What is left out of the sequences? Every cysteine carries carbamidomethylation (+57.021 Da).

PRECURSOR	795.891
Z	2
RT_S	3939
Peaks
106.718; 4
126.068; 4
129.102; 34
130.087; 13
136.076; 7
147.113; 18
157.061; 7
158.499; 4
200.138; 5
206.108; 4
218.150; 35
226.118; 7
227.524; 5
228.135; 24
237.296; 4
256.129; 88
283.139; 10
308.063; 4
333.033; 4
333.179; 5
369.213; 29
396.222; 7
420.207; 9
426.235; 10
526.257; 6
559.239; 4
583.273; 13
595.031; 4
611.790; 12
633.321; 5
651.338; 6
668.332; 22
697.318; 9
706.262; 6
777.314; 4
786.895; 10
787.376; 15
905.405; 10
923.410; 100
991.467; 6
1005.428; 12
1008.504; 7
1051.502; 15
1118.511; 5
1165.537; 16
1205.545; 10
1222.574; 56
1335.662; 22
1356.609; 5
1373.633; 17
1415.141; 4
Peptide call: [+27.9949]-QVLGNKPENYSDAK
Assignment confidence: 0.90
Close rivals: n/a
Calculated monoisotopic mass: 1589.7686 Da | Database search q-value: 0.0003
Fragment assignments: 129.102 -> y1-H2O | 130.087 -> y1-NH3 | 136.076 -> imm Y | 147.113 -> y1 | 157.061 -> b1 | 200.138 -> y2-H2O | 218.150 -> y2 | 228.135 -> a2 | 256.129 -> b2 | 333.179 -> y3 | 369.213 -> b3 | 420.207 -> y4 | 426.235 -> b4 | 526.257 -> y9²⁺ | 583.273 -> y5 | 611.790 -> y11²⁺ | 651.338 -> b6-NH3 | 668.332 -> y12²⁺ | 697.318 -> y6 | 786.895 -> p-H2O²⁺ | 787.376 -> p-NH3²⁺ | 905.405 -> y8-H2O | 923.410 -> y8 | 1008.504 -> b9 | 1051.502 -> y9 | 1165.537 -> y10 | 1205.545 -> y11-NH3 | 1222.574 -> y11 | 1335.662 -> y12 | 1356.609 -> b12-NH3 | 1373.633 -> b12

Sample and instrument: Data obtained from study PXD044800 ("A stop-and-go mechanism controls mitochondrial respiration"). The sample was taken from Saccharomyces cerevisiae. Experimental condition: material: mitochondria. The protein sample was treated with trypsin for digestion. Instrument | Orbitrap Exploris 480.